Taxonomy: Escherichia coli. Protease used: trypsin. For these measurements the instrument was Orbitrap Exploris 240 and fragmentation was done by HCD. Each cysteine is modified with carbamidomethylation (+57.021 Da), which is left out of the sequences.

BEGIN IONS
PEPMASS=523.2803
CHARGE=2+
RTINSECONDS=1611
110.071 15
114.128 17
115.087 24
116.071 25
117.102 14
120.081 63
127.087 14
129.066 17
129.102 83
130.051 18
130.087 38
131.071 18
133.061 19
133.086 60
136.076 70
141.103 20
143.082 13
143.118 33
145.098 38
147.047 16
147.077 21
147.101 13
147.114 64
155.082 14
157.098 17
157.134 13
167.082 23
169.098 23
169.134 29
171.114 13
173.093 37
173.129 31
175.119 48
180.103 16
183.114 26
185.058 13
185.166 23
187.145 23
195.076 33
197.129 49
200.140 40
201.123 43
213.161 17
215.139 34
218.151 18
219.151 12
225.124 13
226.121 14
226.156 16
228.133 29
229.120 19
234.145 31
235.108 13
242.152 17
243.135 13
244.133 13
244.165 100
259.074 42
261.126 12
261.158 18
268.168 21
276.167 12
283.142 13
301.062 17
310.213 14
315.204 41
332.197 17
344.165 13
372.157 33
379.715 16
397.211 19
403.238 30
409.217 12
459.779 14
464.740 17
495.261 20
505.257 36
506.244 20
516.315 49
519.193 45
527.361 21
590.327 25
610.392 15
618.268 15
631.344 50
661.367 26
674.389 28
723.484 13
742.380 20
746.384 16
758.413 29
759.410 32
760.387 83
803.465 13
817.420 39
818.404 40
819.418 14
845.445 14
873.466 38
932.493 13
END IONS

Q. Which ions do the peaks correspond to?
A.
129.102	y1-H2O
130.087	y1-NH3
145.098	a2
147.114	y1
155.082	b2-H2O
173.093	b2
200.140	y2-H2O
201.123	y2-NH3
218.151	y2
268.168	b3-H2O
397.211	b4-H2O
516.315	y5
631.344	y6
742.380	y7-H2O
760.387	y7
873.466	y8

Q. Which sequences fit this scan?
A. ATLEDLGQAK [good]
Likely interfering peptide: [-17.0265]-QM[+15.9949]IM[+15.9949]VLAPK, 2+, precursor 523.27. Ions: y2 244.165, b2 259.074, y3 315.204, b4 519.193, y5 527.361, b5 618.268, y6 674.389